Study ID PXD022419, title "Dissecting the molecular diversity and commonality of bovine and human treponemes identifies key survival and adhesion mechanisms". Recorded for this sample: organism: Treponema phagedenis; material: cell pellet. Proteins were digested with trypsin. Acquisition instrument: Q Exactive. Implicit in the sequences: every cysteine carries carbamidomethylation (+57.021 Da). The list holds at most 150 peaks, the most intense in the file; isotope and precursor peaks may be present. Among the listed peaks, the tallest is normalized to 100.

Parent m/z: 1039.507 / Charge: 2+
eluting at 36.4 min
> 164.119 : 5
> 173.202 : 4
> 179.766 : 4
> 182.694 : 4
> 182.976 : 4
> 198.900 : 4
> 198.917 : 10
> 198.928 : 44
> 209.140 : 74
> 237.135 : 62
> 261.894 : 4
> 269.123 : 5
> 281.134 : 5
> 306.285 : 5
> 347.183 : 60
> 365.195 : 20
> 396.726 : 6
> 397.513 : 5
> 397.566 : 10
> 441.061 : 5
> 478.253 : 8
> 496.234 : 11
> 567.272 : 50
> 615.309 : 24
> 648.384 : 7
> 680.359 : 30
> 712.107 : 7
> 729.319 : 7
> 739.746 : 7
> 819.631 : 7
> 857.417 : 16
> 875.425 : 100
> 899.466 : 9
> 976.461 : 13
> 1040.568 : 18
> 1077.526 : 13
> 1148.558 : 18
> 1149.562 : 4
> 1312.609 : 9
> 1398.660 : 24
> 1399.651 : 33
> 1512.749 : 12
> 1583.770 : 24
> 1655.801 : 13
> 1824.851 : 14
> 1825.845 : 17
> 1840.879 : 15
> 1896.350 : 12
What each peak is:
y7 875.425
a2 209.140
b2 237.135
b3-18 347.183
b5 567.272
b6 680.359
y12 1398.660
y5 615.309
b3 365.195
y10 1148.558
y16-17 isotope 1825.845
y15^2 857.417
y16-17 1824.851
y9 1077.526
y8 976.461
b4 496.234
y4 478.253
int PYHTTE 729.319
y10 isotope 1149.562
Peptide matches:
* HVQMAISYATTPYHTTEK (99%)
Modifications: none | Molecular formula: C92H140N24O29S | Intensity explained: 66% | Cleavages seen: 11 of 17 | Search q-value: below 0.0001 | Protein match: Oxaloacetate decarboxylase alpha chain (oadA, A0A0B7GW12) | Observed mass: 2076.999 Da | Order not shown by the fragments: H1-V2, S7-Y8, P12-Y13, T15-K18